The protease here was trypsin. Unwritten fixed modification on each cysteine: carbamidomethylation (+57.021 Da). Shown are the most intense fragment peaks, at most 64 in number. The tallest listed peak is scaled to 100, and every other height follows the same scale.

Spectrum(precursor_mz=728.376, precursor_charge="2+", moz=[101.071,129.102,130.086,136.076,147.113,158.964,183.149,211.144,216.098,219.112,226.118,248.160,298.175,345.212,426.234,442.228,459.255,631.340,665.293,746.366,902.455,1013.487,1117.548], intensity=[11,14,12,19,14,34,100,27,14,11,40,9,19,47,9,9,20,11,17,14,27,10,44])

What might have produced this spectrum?
- GAPISQGVDTANPTK | secure, 99%

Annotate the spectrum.
147.113 (y(1)); 248.160 (y(2)); 345.212 (y(3)); 459.255 (y(4)); 631.340 (y(6)); 746.366 (y(7)); 902.455 (y(9)); 1117.548 (y(11)); 226.118 (b(3)); 426.234 (b(5)); 129.102 (y(1)-H2O); 130.086 (y(1)-NH3); 442.228 (y(4)-NH3); 1013.487 (y(10)-NH3); 101.071 (a(2)); 183.149 (internal PI-CO); 211.144 (internal PI); 216.098 (internal SQ); 298.175 (internal PIS)

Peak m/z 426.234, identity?
Peak at m/z 426.234, assigned b(5): the first 5 residues (GAPIS), charge 1+.

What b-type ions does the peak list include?
b3 and b5.

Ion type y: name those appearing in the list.
y1, y2, y3, y4, y6, y7, y9 and y11.